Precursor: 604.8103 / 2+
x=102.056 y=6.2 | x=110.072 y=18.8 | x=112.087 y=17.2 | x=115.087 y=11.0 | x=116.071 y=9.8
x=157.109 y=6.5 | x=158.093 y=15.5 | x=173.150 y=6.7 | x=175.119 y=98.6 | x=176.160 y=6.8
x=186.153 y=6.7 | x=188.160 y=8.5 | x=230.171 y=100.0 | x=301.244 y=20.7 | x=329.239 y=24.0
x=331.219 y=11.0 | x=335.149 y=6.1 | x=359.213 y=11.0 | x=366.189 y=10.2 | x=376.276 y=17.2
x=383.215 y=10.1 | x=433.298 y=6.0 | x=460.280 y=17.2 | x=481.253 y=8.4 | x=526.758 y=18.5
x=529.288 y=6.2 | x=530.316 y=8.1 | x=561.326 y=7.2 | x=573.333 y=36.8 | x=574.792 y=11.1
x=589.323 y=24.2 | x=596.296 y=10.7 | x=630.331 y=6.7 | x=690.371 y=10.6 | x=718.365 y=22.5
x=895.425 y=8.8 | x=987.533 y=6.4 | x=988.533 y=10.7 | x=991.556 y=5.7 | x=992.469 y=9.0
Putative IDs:
* [TMT6plex]-VMEEC[Carbamidomethyl]RR (99%)
Modifications: a TMT 6/10/11-plex tag on the N-terminus and carbamidomethylation on C5
Chemical formula: C45[13C]4H86N15[15N]O15S2
Explained intensity: 60%
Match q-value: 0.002
Species: Mus musculus
Measured neutral mass: 1207.606 Da
Residues whose order the peaks leave open: none
What each peak is:
- y1+, 175.12
- y2+, 331.22
- b1+, 329.24
- b2+, 460.28
- b3+, 589.32
- b4+, 718.37
- y1-H2O+, 157.11
- y1-NH3+, 158.09
- a1+, 301.24
- a3+, 561.33
- a4+, 690.37
- prec-NH3++, 596.30
- immonium E, 102.06
- immonium R-NH3, 112.09
- intact tag, 230.17

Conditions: Species of origin: Mus musculus. Sample conditions: material: skeletal muscle. For digestion, trypsin was used. Mass spectrometer: Q Exactive HF.